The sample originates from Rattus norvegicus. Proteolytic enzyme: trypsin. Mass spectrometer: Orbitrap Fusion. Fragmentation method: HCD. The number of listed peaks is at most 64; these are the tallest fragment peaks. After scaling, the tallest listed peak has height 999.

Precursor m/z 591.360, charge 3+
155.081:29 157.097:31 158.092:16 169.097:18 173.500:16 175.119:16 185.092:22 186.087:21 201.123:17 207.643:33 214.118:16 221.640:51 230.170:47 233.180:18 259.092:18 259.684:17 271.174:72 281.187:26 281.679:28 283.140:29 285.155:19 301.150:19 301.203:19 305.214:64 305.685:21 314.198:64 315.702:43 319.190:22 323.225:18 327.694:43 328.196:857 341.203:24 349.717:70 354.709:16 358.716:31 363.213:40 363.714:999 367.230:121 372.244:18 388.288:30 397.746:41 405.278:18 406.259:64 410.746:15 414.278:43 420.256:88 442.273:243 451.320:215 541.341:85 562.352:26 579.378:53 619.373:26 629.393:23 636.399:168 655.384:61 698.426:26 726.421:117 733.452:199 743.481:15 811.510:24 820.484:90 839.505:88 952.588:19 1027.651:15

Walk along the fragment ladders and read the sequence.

The precursor at m/z 591.360, charge 3+, has a neutral mass of 1771.058 Da.

With water plus a proton (19.018) as the starting point, the y ladder from the C-terminus reads:
y1 451.320: +432.302 = K(+304.21)
y2 579.378: +128.058 = Q
y3 636.399: +57.021 = G
y4 733.452: +97.053 = P
y5 820.484: +87.032 = S
From the final y ion to the full peptide (MH+): 951.58 = an open gap

b fragments, read from the N-terminus, starting with one proton (1.007):
b1 442.273: +441.266 = H with the terminal +304.21
b2 541.341: +99.068 = V
b3 655.384: +114.043 = N
b4 726.421: +71.037 = A
b5 839.505: +113.084 = L/I
b6 952.588: +113.083 = L/I

The spectrum is assigned to [TMTpro]-HVNALISPGQK[TMTpro], calculated mass 1771.060 Da. Note that the steps do not separate L from I.

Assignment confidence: firm, 99%
Annotated peaks: {"363.714": "b4^2", "328.196": "b3^2", "442.273": "b1", "451.320": "y1", "733.452": "y4", "636.399": "y3", "367.230": "y4^2", "726.421": "b4", "820.484": "y5", "420.256": "b5^2", "839.505": "b5", "541.341": "b2", "271.174": "b2^2", "305.214": "whole tag", "655.384": "b3", "579.378": "y2", "221.640": "b1^2", "414.278": "a1", "358.716": "y4-NH3^2", "157.097": "int. SP-CO", "283.140": "int. PGQ", "155.081": "int. PG", "281.679": "y2-NH3^2", "562.352": "y2-NH3", "698.426": "a4", "619.373": "y3-NH3", "811.510": "a5", "319.190": "b3-H2O^2", "185.092": "int. SP", "186.087": "int. NA", "952.588": "b6", "285.155": "int. VNA", "201.123": "int. IS", "158.092": "int. NA-CO", "214.118": "int. VN", "354.709": "b4-H2O^2", "410.746": "y5^2"}